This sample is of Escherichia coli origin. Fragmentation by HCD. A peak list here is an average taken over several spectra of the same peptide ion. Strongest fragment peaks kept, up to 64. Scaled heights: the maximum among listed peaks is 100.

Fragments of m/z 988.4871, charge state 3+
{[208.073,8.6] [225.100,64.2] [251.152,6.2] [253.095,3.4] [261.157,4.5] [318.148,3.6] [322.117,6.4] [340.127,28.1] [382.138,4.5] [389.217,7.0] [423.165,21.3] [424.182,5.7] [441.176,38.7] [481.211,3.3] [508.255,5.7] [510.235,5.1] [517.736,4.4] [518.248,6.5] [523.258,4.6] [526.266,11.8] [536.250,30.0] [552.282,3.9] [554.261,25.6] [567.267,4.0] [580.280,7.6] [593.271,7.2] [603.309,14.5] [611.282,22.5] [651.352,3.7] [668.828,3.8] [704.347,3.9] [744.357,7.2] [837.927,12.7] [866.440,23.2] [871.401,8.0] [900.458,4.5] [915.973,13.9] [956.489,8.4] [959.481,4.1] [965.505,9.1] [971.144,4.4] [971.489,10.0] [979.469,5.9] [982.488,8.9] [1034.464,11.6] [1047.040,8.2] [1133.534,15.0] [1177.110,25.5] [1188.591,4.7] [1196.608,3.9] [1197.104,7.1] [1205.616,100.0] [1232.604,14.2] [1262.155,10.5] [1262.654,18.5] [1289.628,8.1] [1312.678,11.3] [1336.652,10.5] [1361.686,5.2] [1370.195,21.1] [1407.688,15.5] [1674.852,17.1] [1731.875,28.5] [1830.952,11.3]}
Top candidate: SHDTIGPYYVVGPGIAMPHARPEEGANK
Probability correct: 99%
Chemical formula: C131H199N37O40S | Calculated monoisotopic mass: 2962.4396 Da | Backbone bonds with an ion: 19 of 27
Peaks accounted for: b2 225.100; HD internal 253.095; y2 261.157; GPY internal 318.148; b3-H2O 322.117; b3 340.127; y4 389.217; b4-H2O 423.165; b4 441.176; GPYY internal 481.211; b9²⁺ 517.736; PYYV internal 523.258; a5 526.266; b5-H2O 536.250; b5 554.261; b10²⁺ 567.267; b6-H2O 593.271; y11²⁺ 603.309; b6 611.282; y12²⁺ 668.828; y13²⁺ 704.347; y7 744.357; y16²⁺ 837.927; y17²⁺ 866.440; b8 871.401; y8 900.458; y18²⁺ 915.973; y27³⁺ 959.481; y19²⁺ 965.505; y9 971.489; p-H2O³⁺ 982.488; b9 1034.464; y20²⁺ 1047.040; b10 1133.534; y22²⁺ 1177.110; y11-NH3 1188.591; y23-H2O²⁺ 1196.608; y23-NH3²⁺ 1197.104; y11 1205.616; b11 1232.604; y24²⁺ 1262.155; y24²⁺+i 1262.654; b12 1289.628; y25²⁺ 1312.678; y12 1336.652; y26-NH3²⁺ 1361.686; y26²⁺ 1370.195; y13 1407.688; y16 1674.852; y17 1731.875; y18 1830.952